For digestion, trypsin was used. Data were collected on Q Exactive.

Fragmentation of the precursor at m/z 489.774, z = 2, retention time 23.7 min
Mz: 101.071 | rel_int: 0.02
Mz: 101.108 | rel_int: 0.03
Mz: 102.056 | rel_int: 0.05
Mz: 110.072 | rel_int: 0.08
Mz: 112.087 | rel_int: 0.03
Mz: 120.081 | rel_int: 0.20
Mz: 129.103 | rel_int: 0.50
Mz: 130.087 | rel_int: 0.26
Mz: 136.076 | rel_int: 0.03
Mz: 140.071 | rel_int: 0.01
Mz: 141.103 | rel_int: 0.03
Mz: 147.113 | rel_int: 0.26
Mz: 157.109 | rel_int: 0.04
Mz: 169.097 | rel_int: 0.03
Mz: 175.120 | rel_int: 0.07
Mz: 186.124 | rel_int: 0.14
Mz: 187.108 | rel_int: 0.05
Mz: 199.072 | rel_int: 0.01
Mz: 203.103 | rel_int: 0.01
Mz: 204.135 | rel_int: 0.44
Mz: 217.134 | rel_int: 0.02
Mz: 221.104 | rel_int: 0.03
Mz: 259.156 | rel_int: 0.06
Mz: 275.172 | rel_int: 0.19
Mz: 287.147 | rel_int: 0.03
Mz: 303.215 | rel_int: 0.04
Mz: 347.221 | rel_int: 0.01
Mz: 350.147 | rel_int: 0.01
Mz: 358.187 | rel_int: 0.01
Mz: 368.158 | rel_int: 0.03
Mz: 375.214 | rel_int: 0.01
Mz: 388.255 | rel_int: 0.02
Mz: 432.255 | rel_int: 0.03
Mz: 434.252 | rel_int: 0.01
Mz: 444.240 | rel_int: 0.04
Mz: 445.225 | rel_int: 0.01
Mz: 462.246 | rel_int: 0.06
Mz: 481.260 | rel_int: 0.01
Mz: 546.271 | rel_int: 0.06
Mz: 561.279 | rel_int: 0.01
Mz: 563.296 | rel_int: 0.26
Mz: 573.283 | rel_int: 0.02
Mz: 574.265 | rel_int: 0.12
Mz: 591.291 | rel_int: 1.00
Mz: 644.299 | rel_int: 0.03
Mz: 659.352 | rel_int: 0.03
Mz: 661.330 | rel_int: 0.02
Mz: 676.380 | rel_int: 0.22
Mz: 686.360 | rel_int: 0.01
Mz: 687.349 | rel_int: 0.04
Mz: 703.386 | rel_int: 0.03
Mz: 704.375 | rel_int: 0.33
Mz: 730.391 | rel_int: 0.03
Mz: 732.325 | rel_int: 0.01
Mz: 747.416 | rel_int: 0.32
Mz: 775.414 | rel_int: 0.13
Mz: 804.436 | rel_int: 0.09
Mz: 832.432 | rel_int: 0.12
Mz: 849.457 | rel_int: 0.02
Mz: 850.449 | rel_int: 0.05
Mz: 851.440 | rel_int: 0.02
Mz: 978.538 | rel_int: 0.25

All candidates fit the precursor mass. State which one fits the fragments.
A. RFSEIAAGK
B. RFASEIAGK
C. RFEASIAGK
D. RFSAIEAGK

B.

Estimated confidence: very high
Peak annotations: imm. K = 101.11, imm. E = 102.06, imm. R-NH3 = 112.09, imm. F = 120.08, y1-H2O = 129.10, y1-NH3 = 130.09, y1 = 147.11, y2-H2O = 186.12, y2-NH3 = 187.11, y2 = 204.14, y5(2+) = 259.16, y3 = 275.17, b2-NH3 = 287.15, a3 = 347.22, b3-NH3 = 358.19, b3 = 375.21, y4 = 388.26, a4 = 434.25, b4-H2O = 444.24, b4-NH3 = 445.23, b4 = 462.25, p-NH3(2+) = 481.26, a5 = 563.30, b5-H2O = 573.28, b5-NH3 = 574.27, b5 = 591.29, a6 = 676.38, b6-H2O = 686.36, b6-NH3 = 687.35, b6 = 704.38, a7 = 747.42, b7 = 775.41, a8 = 804.44, b8 = 832.43, p = 978.54